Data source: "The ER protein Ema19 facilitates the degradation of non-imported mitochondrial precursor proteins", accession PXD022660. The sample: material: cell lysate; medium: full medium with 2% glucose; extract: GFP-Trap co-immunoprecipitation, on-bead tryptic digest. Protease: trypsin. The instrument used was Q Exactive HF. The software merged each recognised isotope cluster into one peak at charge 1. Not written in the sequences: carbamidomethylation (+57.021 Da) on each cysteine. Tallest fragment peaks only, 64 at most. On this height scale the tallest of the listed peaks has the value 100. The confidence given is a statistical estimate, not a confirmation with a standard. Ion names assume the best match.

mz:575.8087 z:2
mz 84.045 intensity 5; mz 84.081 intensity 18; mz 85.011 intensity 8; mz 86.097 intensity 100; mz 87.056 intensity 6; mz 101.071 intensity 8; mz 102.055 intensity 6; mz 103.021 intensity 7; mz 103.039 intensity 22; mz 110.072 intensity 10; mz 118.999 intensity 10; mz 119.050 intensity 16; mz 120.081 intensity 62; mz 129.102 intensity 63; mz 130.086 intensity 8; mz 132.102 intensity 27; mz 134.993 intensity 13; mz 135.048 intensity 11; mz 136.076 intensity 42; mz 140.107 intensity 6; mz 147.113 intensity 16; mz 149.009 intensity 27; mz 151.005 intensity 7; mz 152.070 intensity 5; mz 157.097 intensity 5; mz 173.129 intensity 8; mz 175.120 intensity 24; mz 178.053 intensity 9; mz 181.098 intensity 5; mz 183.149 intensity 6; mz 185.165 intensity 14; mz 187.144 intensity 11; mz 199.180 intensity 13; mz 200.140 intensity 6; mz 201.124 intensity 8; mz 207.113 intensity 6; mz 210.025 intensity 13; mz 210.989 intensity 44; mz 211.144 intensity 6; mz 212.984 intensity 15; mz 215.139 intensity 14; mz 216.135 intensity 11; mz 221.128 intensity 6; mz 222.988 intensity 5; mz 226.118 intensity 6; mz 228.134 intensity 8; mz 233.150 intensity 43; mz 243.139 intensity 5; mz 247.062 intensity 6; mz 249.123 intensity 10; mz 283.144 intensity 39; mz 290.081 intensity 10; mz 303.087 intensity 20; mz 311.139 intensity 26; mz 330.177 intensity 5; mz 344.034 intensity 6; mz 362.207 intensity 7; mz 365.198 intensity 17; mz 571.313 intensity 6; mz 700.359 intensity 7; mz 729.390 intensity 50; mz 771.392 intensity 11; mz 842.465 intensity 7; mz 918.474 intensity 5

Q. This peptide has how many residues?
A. Number of residues: 10.

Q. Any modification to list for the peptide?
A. Nope.

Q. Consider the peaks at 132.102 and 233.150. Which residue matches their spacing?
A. The peaks are 101.048 apart, matching threonine (T) with residue mass 101.048.

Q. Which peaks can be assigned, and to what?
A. [(132.102, "y1"), (233.150, "y2"), (216.135, "b2"), (330.177, "b3"), (571.313, "b5"), (700.359, "b6"), (771.392, "b7"), (918.474, "b8"), (215.139, "y2-H2O"), (362.207, "y3-H2O"), (84.045, "imm(E-H2O)"), (84.081, "imm(K-NH3)"), (86.097, "imm(L/I)"), (87.056, "imm(N)"), (101.071, "imm(Q)"), (102.055, "imm(E)"), (120.081, "imm(F)")]

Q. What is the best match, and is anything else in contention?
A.
- SKNIQEAFTL	0.99

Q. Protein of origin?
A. Protein SCP160 (SCP160, P06105, Saccharomyces cerevisiae), residues 106 to 115.